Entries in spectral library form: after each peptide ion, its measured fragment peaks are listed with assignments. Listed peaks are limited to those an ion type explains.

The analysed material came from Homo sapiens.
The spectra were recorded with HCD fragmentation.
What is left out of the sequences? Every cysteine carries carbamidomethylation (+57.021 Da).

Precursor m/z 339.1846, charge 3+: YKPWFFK
```
120.081 ; intensité 80 "F immonium"
129.102 ; intensité 98 "y1-H2O"
130.086 ; intensité 33 "y1-NH3"
136.076 ; intensité 100 "Y immonium"
147.113 ; intensité 40 "y1"
159.092 ; intensité 15 "W immonium"
274.155 ; intensité 12 "b2-H2O"
275.139 ; intensité 3 "b2-NH3"
276.171 ; intensité 5 "y2-H2O"
294.181 ; intensité 37 "y2"
362.693 ; intensité 19 "y5 2+"
412.234 ; intensité 10 "KPW internal"
418.230 ; intensité 12 "y6-NH3 2+"
426.742 ; intensité 24 "y6 2+"
431.208 ; intensité 18 "PWF internal"
441.250 ; intensité 39 "y3"
558.271 ; intensité 4 "b4-NH3"
559.302 ; intensité 4 "KPWF internal"
627.331 ; intensité 11 "y4"
724.383 ; intensité 36 "y5"
```
Confidence in the match: 99%

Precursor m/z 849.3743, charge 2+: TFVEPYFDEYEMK
```
102.055 ; intensité 2 "E immonium"
104.053 ; intensité 2 "M immonium"
120.081 ; intensité 19 "F immonium"
129.102 ; intensité 5 "y1-H2O"
130.086 ; intensité 2 "y1-NH3"
136.076 ; intensité 18 "Y immonium"
147.113 ; intensité 5 "y1"
199.108 ; intensité 1 "EP-CO internal"
201.123 ; intensité 4 "VE-CO internal"
209.092 ; intensité 2 "EP-H2O internal"
219.149 ; intensité 5 "FV-CO internal"
221.129 ; intensité 100 "a2"
227.103 ; intensité 1 "EP internal"
229.118 ; intensité 8 "VE internal"
231.113 ; intensité 2 "b2-H2O"
245.077 ; intensité 5 "DE internal"
247.144 ; intensité 2 "FV internal"
249.124 ; intensité 71 "b2"
260.143 ; intensité 1 "y2-H2O"
261.124 ; intensité 12 "y2-NH3"
263.103 ; intensité 2 "FD internal"
278.154 ; intensité 11 "y2"
283.143 ; intensité 3 "YF-CO internal"
293.113 ; intensité 7 "EY internal"
311.139 ; intensité 1 "YF internal"
330.181 ; intensité 2 "b3-H2O"
348.192 ; intensité 9 "b3"
389.186 ; intensité 4 "y3-H2O"
390.168 ; intensité 1 "y3-NH3"
392.146 ; intensité 5 "FDE internal"
404.144 ; intensité 2 "EYE-H2O internal"
407.196 ; intensité 3 "y3"
408.140 ; intensité 3 "DEY internal"
408.191 ; intensité 5 "PYF internal"
422.156 ; intensité 2 "EYE internal"
426.166 ; intensité 4 "YFD internal"
523.219 ; intensité 11 "PYFD internal"
537.182 ; intensité 2 "DEYE internal"
555.210 ; intensité 3 "YFDE internal"
570.259 ; intensité 9 "y4"
652.262 ; intensité 6 "PYFDE internal"
681.293 ; intensité 2 "y5-H2O"
699.303 ; intensité 6 "y5"
814.330 ; intensité 6 "y6"
944.368 ; intensité 4 "y7-NH3"
961.398 ; intensité 7 "y7"
1124.463 ; intensité 3 "y8"
1221.515 ; intensité 7 "y9"
```
Confidence in the match: 99%

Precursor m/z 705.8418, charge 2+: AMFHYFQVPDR
```
110.073 ; intensité 36 "H immonium"
120.082 ; intensité 21 "F immonium"
136.077 ; intensité 10 "Y immonium"
158.093 ; intensité 1 "y1-NH3"
175.092 ; intensité 12 "a2"
175.121 ; intensité 29 "y1"
203.087 ; intensité 16 "b2"
257.142 ; intensité 11 "FH-CO internal"
273.139 ; intensité 7 "HY-CO internal"
276.136 ; intensité 2 "FQ internal"
285.137 ; intensité 20 "FH internal"
290.147 ; intensité 1 "y2"
301.133 ; intensité 11 "HY internal"
350.153 ; intensité 3 "b3"
370.175 ; intensité 10 "y3-NH3"
387.202 ; intensité 31 "y3"
416.177 ; intensité 3 "MFH internal"
439.199 ; intensité 4 "YFQ internal"
448.203 ; intensité 9 "FHY internal"
459.221 ; intensité 20 "a4"
486.272 ; intensité 14 "y4"
487.216 ; intensité 23 "b4"
531.267 ; intensité 48 "y8 2+"
576.260 ; intensité 2 "HYFQ internal"
597.299 ; intensité 1 "y5-NH3"
604.802 ; intensité 17 "y9 2+"
614.332 ; intensité 19 "y5"
622.284 ; intensité 11 "a5"
650.282 ; intensité 12 "b5"
670.322 ; intensité 4 "y10 2+"
697.329 ; intensité 1 "precursor-NH3 2+"
761.401 ; intensité 76 "y6"
769.353 ; intensité 2 "a6"
797.347 ; intensité 5 "b6"
924.466 ; intensité 100 "y7"
996.485 ; intensité 5 "a8"
1024.479 ; intensité 7 "b8"
1061.527 ; intensité 29 "y8"
1208.595 ; intensité 10 "y9"
```
Confidence in the match: 99%

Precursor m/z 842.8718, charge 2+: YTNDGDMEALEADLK
```
102.055 ; intensité 7 "E immonium"
104.054 ; intensité 5 "M immonium"
129.102 ; intensité 46 "y1-H2O"
130.086 ; intensité 20 "y1-NH3"
136.076 ; intensité 100 "Y immonium"
147.113 ; intensité 32 "y1"
201.088 ; intensité 7 "EA internal"
201.123 ; intensité 6 "DL-CO internal"
216.096 ; intensité 17 "TN internal"
229.118 ; intensité 7 "DL internal"
230.077 ; intensité 11 "ND internal"
237.123 ; intensité 46 "a2"
247.107 ; intensité 8 "b2-H2O"
260.195 ; intensité 27 "y2"
265.118 ; intensité 23 "b2"
375.225 ; intensité 7 "y3"
402.126 ; intensité 7 "NDGD internal"
446.263 ; intensité 17 "y4"
575.304 ; intensité 10 "y5"
688.381 ; intensité 16 "y6"
759.419 ; intensité 24 "y7"
888.471 ; intensité 18 "y8"
1019.507 ; intensité 15 "y9"
1191.551 ; intensité 11 "y11"
1306.562 ; intensité 9 "y12"
```
Confidence in the match: 99%